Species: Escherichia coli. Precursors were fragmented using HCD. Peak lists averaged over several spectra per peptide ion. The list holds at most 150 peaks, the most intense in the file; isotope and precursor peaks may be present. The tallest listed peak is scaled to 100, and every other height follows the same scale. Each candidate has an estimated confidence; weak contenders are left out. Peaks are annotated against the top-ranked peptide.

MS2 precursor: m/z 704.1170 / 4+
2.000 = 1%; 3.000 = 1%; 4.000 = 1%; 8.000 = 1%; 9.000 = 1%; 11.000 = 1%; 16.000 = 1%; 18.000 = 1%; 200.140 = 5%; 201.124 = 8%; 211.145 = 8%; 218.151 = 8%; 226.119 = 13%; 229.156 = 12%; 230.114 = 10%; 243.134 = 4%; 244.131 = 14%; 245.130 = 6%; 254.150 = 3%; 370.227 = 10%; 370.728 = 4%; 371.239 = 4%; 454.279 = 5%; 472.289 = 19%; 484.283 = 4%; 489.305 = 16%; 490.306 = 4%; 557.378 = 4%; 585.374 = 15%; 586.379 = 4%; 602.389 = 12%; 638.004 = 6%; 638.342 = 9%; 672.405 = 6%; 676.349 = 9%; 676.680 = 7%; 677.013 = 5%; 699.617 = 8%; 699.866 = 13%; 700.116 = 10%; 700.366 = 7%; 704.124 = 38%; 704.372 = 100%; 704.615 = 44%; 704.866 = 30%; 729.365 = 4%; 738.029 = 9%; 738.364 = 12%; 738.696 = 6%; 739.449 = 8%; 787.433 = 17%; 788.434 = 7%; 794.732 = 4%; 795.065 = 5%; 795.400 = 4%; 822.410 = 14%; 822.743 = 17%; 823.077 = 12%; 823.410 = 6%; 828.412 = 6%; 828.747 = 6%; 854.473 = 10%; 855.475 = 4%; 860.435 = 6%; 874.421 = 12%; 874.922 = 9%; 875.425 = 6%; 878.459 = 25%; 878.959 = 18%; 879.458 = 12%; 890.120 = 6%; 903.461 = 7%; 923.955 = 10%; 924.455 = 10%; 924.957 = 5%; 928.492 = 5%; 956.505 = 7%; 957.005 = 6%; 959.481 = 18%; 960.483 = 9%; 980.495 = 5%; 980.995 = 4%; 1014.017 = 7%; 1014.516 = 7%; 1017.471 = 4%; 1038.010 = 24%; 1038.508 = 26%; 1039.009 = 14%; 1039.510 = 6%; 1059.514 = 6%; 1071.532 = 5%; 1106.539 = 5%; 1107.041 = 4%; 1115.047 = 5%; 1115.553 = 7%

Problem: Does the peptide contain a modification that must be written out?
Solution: Yes, it carries deamidation on N8.

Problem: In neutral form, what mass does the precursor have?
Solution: A neutral mass of 2812.439 Da follows from (m/z − 1.00728) × 4.

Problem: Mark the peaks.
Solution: 200.14 y2-H2O; 201.12 y2-NH3; 218.15 y2; 370.23 y7++; 370.73 y7++ isotope; 371.24 b3; 454.28 b4-H2O; 472.29 b4; 484.28 y9++; 489.31 y5; 490.31 y5 isotope; 557.38 a5; 585.37 b5; 586.38 b5 isotope; 602.39 y6; 638.00 y18+++; 638.34 y18+++ isotope; 672.41 b6; 676.35 y19+++; 676.68 y19+++ isotope; 677.01 y19+++ 2nd isotope; 699.62 parent-H2O++++; 699.87 parent-NH3++++; 700.12 parent-NH3++++ isotope; 700.37 parent-NH3++++ 2nd isotope; 704.12 parent++++; 704.37 parent++++ isotope; 704.62 parent++++ 2nd isotope; 704.87 parent++++ 3rd isotope; 738.03 b20+++; 738.36 b20+++ isotope; 738.70 b20+++ 2nd isotope; 739.45 y7; 787.43 b7; 788.43 b7 isotope; 794.73 b22+++; 795.07 b22+++ isotope; 795.40 b22+++ 2nd isotope; 828.41 b23+++; 828.75 b23+++ isotope; 854.47 y8; 855.48 y8 isotope; 874.42 b16++; 874.92 b16++ isotope; 875.43 b16++ 2nd isotope; 878.46 y16++; 878.96 y16++ isotope; 879.46 y16++ 2nd isotope; 923.96 b17++; 924.46 b17++ isotope; 924.96 b17++ 2nd isotope; 956.51 y18++; 957.01 y18++ isotope; 959.48 b9; 960.48 b9 isotope; 980.50 b18++; 981.00 b18++ isotope; 1014.02 y19++; 1014.52 y19++ isotope; 1038.01 b19++; 1038.51 b19++ isotope; 1039.01 b19++ 2nd isotope; 1039.51 b19++ 3rd isotope; 1071.53 y20++; 1106.54 b20++; 1107.04 b20++ isotope; 1115.05 y21++; 1115.55 y21++ isotope

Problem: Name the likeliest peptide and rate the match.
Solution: RTLTISDN[+0.9840]GVGMTRDEVIDHLGTIAK
Posterior probability: 0.99

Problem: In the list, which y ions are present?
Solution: y2, y5, y6, y7, y8, y9, y16, y18, y19, y20 and y21.

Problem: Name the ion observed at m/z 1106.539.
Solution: You are looking at b20++ at m/z 1106.539, which corresponds to the first 20 residues (RTLTISDNGVGMTRDEVIDH), charge 2+.